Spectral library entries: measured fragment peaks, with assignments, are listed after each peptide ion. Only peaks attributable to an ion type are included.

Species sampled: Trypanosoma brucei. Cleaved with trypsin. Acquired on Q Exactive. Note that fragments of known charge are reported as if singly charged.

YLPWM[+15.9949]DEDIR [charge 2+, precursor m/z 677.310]
136.076 | 29 <Imm-Y>; 158.093 | 1 <y1-NH3>; 159.092 | 3 <Imm-W>; 175.120 | 5 <y1>; 249.160 | 33 <a2>;
256.145 | 13 <int. PW-CO>; 277.155 | 7 <b2>; 284.140 | 17 <int. PW>; 288.204 | 58 <y2>; 403.231 | 1 <y3>;
431.175 | 5 <int. PWM[+15.9949]>; 507.141 | 2 <int. M[+15.9949]DED>; 532.274 | 4 <y4>; 546.203 | 2 <int. PWM[+15.9949]D>; 647.302 | 10 <y5>;
730.338 | 15 <y6-CH4SO>; 790.272 | 17 <int. PWM[+15.9949]DED>; 794.336 | 22 <y6>; 916.418 | 11 <y7-CH4SO>; 963.393 | 4 <y7-NH3>;
980.416 | 20 <y7>; 1013.471 | 49 <y8-CH4SO>; 1059.463 | 2 <y8-H2O>; 1077.469 | 100 <y8>
Estimated confidence: 99%